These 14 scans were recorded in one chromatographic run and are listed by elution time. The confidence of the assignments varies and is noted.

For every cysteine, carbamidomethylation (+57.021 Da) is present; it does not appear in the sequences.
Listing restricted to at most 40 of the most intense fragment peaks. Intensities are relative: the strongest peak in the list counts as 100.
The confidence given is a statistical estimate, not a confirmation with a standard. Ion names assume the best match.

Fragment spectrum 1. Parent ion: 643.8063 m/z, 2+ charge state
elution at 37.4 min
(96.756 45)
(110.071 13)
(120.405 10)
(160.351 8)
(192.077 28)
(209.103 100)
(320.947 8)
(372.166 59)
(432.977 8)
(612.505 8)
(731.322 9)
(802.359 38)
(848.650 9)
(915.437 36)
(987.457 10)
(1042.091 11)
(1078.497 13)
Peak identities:
- y_6, 731.322
- y_7 +A, 802.359
- y_8 +I, 915.437
- y_9 +Y, 1078.497
- b_2 +AH, 209.103
- b_3 +Y, 372.166
- Imm-H, 110.071
Shortlist:
* AHYIATCHASR (good, 90%)
Modified residues: only the fixed ones | Error: -0.4 ppm

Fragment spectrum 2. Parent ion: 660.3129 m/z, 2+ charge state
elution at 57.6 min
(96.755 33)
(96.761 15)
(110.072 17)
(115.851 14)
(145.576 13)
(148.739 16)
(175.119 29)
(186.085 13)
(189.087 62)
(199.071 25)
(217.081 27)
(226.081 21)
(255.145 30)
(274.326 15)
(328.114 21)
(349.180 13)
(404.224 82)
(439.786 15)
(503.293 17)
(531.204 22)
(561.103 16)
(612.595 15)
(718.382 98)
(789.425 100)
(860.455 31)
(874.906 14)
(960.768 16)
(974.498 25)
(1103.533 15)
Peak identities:
- y_1 +R, 175.119
- y_4 +GAT, 404.224
- y_5 +V, 503.293
- y_7 +SQ, 718.382
- y_8 +A, 789.425
- y_9 +A, 860.455
- y_10 +N, 974.498
- y_11 +E, 1103.533
- b_2 +DT, 217.081
- b_5 +ENA, 531.204
- b_2-H2O, 199.071
- b_3-H2O, 328.114
- a_2, 189.087
- internal NA, 186.085
Shortlist:
* DTENAASQVGATR (firm, 99%)
Modified residues: none | Error: -0.1 ppm

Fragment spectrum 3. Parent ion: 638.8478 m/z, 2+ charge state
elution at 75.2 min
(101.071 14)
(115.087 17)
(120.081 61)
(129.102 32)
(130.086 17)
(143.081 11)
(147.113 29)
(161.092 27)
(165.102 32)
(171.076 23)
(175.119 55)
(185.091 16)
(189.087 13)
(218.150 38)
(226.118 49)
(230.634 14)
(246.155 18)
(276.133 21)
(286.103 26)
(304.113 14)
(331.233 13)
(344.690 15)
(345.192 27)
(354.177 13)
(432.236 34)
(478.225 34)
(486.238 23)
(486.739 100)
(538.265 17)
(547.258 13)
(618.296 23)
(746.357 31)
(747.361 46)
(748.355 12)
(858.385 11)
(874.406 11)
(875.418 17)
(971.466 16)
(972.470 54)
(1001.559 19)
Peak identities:
- y_1 +K, 147.113
- y_2 +A, 218.150
- y_3 +I, 331.233
- y_9, 1001.559
- b_2 +FQ, 276.133
- y_1-H2O, 129.102
- y_1-NH3, 130.086
- Imm-Q, 101.071
- Imm-F, 120.081
Shortlist:
* FQDDKNVVIAK (good, 90%)
Modified residues: none | Error: -1.0 ppm
Likely interfering peptide: TSDPQQADWAR (2+, m/z 637.79): y_1 175.119, b_2 189.087, y_2 246.155, b_3 304.113, y_3 432.236, y_4 547.258, y_5 618.296, y_6 746.357, y_8 971.466

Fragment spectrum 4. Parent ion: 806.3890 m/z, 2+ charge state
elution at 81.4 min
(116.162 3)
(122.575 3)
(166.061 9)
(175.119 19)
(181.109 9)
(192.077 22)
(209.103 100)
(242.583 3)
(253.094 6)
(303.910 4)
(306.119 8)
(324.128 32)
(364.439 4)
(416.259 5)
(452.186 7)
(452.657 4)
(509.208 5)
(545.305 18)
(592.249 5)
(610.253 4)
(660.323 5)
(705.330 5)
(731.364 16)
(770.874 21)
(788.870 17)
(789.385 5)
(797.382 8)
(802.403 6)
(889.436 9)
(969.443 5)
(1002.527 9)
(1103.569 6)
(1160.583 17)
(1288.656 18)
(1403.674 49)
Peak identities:
- y_1 +R, 175.119
- y_3 +QL, 416.259
- y_4 +E, 545.305
- y_5 +D, 660.323
- y_6 +A, 731.364
- y_7 +A, 802.403
- y_8 +S, 889.436
- y_9 +L, 1002.527
- y_10 +T, 1103.569
- y_11 +G, 1160.583
- y_12 +Q, 1288.656
- y_13 +D, 1403.674
- y_14(2+) +H, 770.874
- b_2 +AH, 209.103
- b_3 +D, 324.128
- b_4 +Q, 452.186
- b_5 +G, 509.208
- b_6 +T, 610.253
- b_3-H2O, 306.119
- b_6-H2O, 592.249
- b_7-H2O, 705.330
- a_2, 181.109
- parent-H2O(2+), 797.382
- internal HD, 253.094
Shortlist:
* AHDQGTLSAADEQLR (firm, 99%)
Modified residues: none | Error: -0.9 ppm

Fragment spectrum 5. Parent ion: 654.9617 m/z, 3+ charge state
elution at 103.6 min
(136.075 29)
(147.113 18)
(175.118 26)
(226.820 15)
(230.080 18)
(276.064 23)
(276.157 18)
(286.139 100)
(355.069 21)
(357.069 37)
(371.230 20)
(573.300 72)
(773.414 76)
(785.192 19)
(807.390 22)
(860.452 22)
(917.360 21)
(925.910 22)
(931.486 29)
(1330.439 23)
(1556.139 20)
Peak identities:
- y_1 +K, 147.113
- y_5, 573.300
- y_7 +SI, 773.414
- y_8 +S, 860.452
- y_9 +A, 931.486
- b_3 +IGD, 286.139
- b_8, 917.360
- internal CD, 276.064
Shortlist:
* IGDLCDENDASSISHTTK (good, 90%)
Modified residues: only the fixed ones | Error: -0.2 ppm

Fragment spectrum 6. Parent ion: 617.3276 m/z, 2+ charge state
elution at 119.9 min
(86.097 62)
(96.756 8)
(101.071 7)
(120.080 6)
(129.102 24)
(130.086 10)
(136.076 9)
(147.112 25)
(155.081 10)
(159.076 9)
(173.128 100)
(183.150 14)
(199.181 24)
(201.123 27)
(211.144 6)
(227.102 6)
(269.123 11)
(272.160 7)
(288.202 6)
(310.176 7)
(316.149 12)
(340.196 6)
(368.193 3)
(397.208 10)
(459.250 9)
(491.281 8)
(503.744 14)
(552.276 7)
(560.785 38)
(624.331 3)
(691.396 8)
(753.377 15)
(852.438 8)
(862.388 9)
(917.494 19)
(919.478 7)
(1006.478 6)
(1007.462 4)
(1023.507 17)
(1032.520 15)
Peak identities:
- y_1 +K, 147.112
- y_2 +Y, 310.176
- y_3 +S, 397.208
- y_5 +QV, 624.331
- y_6 +E, 753.377
- y_7 +V, 852.438
- y_9 +GN, 1023.507
- y_10(2+) +P, 560.785
- b_2 +LP, 211.144
- y_1-H2O, 129.102
- y_1-NH3, 130.086
- y_9-NH3, 1006.478
- y_9-NH3(2+), 503.744
- y_10-NH3(2+), 552.276
- a_2, 183.150
- internal PG, 155.081
- internal PGN, 269.123
- internal PGNV, 368.193
- Imm-L/I, 86.097
- Imm-Q, 101.071
- Imm-Y, 136.076
Shortlist:
* LPGNVEQVSYK (firm, 99%)
Modified residues: none | Error: +0.4 ppm

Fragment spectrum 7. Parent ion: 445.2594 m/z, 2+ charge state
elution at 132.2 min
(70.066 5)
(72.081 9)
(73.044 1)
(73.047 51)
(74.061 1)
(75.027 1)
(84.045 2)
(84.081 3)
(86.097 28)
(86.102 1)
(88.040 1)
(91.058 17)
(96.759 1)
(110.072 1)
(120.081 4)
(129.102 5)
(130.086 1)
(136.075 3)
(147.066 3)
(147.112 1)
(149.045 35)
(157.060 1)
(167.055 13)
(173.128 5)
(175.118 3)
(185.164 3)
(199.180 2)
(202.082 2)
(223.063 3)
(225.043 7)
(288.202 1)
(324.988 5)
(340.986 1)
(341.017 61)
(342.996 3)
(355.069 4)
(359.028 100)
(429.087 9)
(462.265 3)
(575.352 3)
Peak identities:
- y_1 +R, 175.118
- y_2 +I, 288.202
- y_4 +SS, 462.265
- y_5 +L, 575.352
- b_2 +NS, 202.082
- Imm-L/I, 86.097
Shortlist:
* NSLLSSIR (good, 90%)
Modified residues: none | Error: +1.5 ppm

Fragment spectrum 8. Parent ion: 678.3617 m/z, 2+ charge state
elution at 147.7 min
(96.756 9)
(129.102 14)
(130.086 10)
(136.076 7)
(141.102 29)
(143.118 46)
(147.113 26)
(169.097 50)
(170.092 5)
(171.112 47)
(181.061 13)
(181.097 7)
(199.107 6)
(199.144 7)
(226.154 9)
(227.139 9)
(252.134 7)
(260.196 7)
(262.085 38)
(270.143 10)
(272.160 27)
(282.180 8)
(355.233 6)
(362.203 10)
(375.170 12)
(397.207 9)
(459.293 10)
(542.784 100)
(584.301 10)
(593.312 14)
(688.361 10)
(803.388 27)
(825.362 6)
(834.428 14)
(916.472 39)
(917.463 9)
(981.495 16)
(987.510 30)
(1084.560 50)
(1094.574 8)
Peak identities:
- y_1 +K, 147.113
- y_2 +I, 260.196
- y_4 +QA, 459.293
- y_6 +ND, 688.361
- y_7 +D, 803.388
- y_8 +I, 916.472
- y_9 +A, 987.510
- y_10 +P, 1084.560
- y_10(2+), 542.784
- y_11(2+) +T, 593.312
- b_2 +GL, 171.112
- b_3 +T, 272.160
- y_1-H2O, 129.102
- y_1-NH3, 130.086
- y_11-H2O(2+), 584.301
- a_2, 143.118
- internal PA-CO, 141.102
- internal PA, 169.097
- internal TP-H2O, 181.097
- internal TP, 199.107
- internal TPA-H2O, 252.134
- internal TPA, 270.143
- internal PAI, 282.180
- internal PAID, 397.207
Shortlist:
* GLTPAIDNDQAIK (firm, 99%)
Modified residues: none | Error: -0.3 ppm
Likely interfering peptide: NM[+15.9949]LFSGTNISAGK (2+, m/z 678.33): b_2 262.085, y_4 362.203, b_3 375.170, y_9 834.428, y_10 981.495

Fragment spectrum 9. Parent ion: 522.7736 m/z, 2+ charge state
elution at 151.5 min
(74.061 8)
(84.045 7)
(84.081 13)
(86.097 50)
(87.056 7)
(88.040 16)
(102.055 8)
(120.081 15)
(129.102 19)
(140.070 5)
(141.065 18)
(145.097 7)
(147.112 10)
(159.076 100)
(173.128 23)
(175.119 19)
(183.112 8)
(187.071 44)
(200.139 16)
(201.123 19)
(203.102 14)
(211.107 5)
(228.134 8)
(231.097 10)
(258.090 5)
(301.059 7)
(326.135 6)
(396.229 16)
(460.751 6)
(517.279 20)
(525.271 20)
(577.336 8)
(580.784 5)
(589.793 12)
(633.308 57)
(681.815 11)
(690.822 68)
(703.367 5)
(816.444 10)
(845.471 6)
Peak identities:
- y_1 +K, 147.112
- y_4 +PCI, 517.279
- y_7 +DAI, 816.444
- y_1-H2O, 129.102
- b_2-H2O, 211.107
- b_3-H2O, 326.135
- a_1, 102.055
- a_2, 201.123
- Imm-E-H2O, 84.045
- Imm-K-NH3, 84.081
- Imm-L/I, 86.097
- Imm-D, 88.040
Shortlist:
* EVDAIPCIK (good, 90%)
Modified residues: only the fixed ones | Error: +0.5 ppm

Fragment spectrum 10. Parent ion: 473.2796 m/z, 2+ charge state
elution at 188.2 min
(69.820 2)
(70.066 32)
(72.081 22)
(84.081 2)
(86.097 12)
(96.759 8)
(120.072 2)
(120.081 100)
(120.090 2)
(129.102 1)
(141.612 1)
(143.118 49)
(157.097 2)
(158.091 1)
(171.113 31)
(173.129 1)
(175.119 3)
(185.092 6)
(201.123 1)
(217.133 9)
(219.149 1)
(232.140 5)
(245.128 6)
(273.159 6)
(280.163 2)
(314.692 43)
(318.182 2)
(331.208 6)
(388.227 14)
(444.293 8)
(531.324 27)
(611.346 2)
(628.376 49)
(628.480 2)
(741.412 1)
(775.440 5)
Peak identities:
- y_1 +R, 175.119
- y_6, 628.376
- y_6(2+), 314.692
- y_7 +F, 775.440
- y_7(2+), 388.227
- b_2 +GL, 171.113
- b_3 +F, 318.182
- y_1-NH3, 158.091
- y_6-NH3, 611.346
- a_2, 143.118
- Imm-P, 70.066
- Imm-V, 72.081
- Imm-L/I, 86.097
- Imm-F, 120.081
Shortlist:
* GLFSGLVPR (tentative, 40%)

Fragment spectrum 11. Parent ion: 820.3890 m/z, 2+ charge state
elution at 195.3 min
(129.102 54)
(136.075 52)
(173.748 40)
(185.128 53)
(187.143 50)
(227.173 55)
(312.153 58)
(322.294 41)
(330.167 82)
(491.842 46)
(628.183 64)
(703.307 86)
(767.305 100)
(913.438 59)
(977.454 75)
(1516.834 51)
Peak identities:
- y_6, 767.305
- y_8 +PL, 977.454
- b_3 +IDT, 330.167
- y_1-H2O, 129.102
- y_6-CH4SO, 703.307
- b_3-H2O, 312.153
- Imm-Y, 136.075
Shortlist:
* IDTIGYPLPSM[+15.9949]ECK (tentative, 60%)

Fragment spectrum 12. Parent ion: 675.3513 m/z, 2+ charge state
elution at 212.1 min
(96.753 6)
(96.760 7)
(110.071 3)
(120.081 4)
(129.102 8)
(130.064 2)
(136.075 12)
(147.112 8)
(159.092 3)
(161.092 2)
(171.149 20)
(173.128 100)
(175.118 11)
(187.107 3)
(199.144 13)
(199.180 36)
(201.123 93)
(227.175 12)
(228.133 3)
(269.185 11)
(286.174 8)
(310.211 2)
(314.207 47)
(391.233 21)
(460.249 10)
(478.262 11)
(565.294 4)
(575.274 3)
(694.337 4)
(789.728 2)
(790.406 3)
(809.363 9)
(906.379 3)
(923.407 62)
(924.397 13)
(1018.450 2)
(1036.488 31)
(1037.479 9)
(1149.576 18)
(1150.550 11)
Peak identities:
- y_1 +K, 147.112
- y_3 +PF, 391.233
- y_4 +S, 478.262
- y_5 +S, 565.294
- y_6 +E, 694.337
- y_7 +D, 809.363
- y_8 +N, 923.407
- y_9 +I, 1036.488
- y_10 +L, 1149.576
- b_2 +SL, 201.123
- b_3 +L, 314.207
- y_1-H2O, 129.102
- y_4-H2O, 460.249
- y_8-NH3, 906.379
- a_2, 173.128
- internal LL-CO, 199.180
- internal LL, 227.175
- internal IN, 228.133
- Imm-F, 120.081
Shortlist:
* SLLINDESSPFK (firm, 99%)
Modified residues: none | Error: +0.4 ppm

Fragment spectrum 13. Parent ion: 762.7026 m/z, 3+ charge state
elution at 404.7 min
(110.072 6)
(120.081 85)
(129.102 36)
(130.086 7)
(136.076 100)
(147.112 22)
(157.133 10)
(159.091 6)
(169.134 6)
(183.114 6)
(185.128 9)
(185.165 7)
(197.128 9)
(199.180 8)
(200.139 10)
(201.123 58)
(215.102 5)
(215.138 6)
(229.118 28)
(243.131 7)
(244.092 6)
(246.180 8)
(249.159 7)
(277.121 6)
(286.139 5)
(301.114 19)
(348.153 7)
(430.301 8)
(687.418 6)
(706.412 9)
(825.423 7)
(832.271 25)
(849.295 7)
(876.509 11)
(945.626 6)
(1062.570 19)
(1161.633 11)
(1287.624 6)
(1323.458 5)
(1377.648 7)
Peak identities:
- y_1 +K, 147.112
- y_2 +V, 246.180
- y_4 +AI, 430.301
- y_6 +FE, 706.412
- y_8 +GI, 876.509
- y_10 +DA, 1062.570
- y_11 +V, 1161.633
- b_3 +QGD, 301.114
- b_8, 849.295
- y_1-H2O, 129.102
- y_1-NH3, 130.086
- b_8-NH3, 832.271
- internal AI-CO, 157.133
- internal AI, 185.128
- internal VD, 215.102
- internal DAG, 244.092
- internal VDA, 286.139
- internal FEA, 348.153
- Imm-F, 120.081
- Imm-Y, 136.076
Shortlist:
* QGDDGDNFYIVDAGIFEAIVK (good, 90%)
Modified residues: none | Error: +0.3 ppm

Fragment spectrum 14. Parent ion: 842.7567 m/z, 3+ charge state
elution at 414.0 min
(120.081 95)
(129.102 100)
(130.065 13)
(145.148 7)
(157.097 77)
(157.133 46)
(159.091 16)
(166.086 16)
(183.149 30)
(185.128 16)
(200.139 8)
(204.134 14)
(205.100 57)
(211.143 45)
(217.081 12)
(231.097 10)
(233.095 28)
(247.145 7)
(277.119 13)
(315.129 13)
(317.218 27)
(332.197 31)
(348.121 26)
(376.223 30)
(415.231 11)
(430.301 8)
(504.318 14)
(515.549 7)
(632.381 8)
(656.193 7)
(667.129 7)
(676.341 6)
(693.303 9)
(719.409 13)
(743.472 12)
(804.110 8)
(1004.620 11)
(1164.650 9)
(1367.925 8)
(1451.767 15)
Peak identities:
- y_1 +F, 166.086
- y_3 +PL, 376.223
- y_4 +K, 504.318
- y_6 +GA, 632.381
- y_7 +S, 719.409
- b_2 +AI, 185.128
- b_3 +F, 332.197
- y_8-H2O(2+), 415.231
- a_2, 157.133
- internal NEA, 315.129
- Imm-F, 120.081
- Imm-W, 159.091
Shortlist:
* AIFVELNEAWTEFEQSGAKPLF (good, 90%)
Modified residues: none | Error: +0.2 ppm

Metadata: Source species: Trichoplax sp. H2. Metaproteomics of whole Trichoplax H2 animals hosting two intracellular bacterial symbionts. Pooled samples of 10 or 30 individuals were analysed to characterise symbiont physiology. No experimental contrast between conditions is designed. The sample: material: whole animals. Digestion enzyme: trypsin. Tandem mass spectra were obtained on Q Exactive by means of HCD fragmentation.